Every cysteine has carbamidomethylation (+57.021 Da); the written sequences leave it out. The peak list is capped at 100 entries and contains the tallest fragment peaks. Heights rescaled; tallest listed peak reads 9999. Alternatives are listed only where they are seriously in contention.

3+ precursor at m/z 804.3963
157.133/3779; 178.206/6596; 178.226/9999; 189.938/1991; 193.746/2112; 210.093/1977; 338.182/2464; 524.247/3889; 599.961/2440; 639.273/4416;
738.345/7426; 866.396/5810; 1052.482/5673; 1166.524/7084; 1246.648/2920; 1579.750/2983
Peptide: AIQTQQSK[GG]FVNWQVDGEYR
P(correct): 0.90
Modified residues: a diglycine remnant of ubiquitin on K8 | Calculated monoisotopic mass: 2410.1666 Da | Error: +0.2 ppm | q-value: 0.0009 | Source protein: Mitochondrial import receptor subunit TOM40 homolog (TOMM40, O96008) | Position in protein: 177-195 | Specificity: one end was not made by the enzyme | Order not shown by the fragments: A1-V10, G16-E17, Y18-R19
Assigned peaks:
a2: 157.133
y2: 338.182
y4: 524.247
y5: 639.273
y6: 738.345
y7: 866.396
y8: 1052.482
y9: 1166.524

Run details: Biological source: Homo sapiens. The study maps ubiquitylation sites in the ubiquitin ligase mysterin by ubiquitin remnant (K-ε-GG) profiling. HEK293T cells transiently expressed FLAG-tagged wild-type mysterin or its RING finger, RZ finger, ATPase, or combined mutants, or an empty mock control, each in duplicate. Conditions of this sample: strain: HEK293T; material: cells; genotype: mysterin RING finger mutant (H4014N) overexpression; extract: K-ε-GG ubiquitin remnant peptide enrichment. Digestion protease: trypsin. The measurements used Orbitrap Fusion Lumos as the mass spectrometer and HCD for fragmentation.